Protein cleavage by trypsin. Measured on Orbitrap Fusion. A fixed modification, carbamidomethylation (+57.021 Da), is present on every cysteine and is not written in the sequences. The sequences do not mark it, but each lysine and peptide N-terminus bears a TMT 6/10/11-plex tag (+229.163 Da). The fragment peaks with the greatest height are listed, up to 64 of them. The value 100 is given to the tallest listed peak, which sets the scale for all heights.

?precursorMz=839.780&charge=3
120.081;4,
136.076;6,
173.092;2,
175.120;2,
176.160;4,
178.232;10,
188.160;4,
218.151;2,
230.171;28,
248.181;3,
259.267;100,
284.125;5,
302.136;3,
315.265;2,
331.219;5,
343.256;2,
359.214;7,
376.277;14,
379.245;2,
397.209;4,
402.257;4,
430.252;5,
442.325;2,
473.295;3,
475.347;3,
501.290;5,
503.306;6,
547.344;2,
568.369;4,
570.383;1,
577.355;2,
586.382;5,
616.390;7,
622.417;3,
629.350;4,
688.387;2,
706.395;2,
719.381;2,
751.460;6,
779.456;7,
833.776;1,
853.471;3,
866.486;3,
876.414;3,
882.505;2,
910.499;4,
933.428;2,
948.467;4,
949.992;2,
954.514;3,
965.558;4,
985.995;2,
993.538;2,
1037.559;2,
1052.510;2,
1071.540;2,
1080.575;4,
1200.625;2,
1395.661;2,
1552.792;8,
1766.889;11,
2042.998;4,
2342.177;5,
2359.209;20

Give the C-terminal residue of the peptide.
K (lysine).

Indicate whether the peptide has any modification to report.
No.

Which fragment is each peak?
| m/z | ion |
|---|---|
| 376.277 | y1 |
| 475.347 | y2 |
| 622.417 | y3 |
| 751.460 | y4 |
| 866.486 | y5 |
| 965.558 | y6 |
| 1080.575 | y7 |
| 359.214 | b1 |
| 430.252 | b2 |
| 501.290 | b3 |
| 629.350 | b4 |
| 876.414 | b6 |
| 933.428 | b7 |
| 719.381 | b9^2 |
| 1552.792 | b10 |
| 1766.889 | b12 |
| 948.467 | b13^2 |
| 2042.998 | b14 |
| 1071.540 | b15^2 |
| 331.219 | a1 |
| 402.257 | a2 |
| 473.295 | a3 |
| 833.776 | p-H2O^3 |
| 120.081 | immonium F |
| 230.171 | whole tag |

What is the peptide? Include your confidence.
EAAQSCGFKDVDEFVK
Probability correct: 99%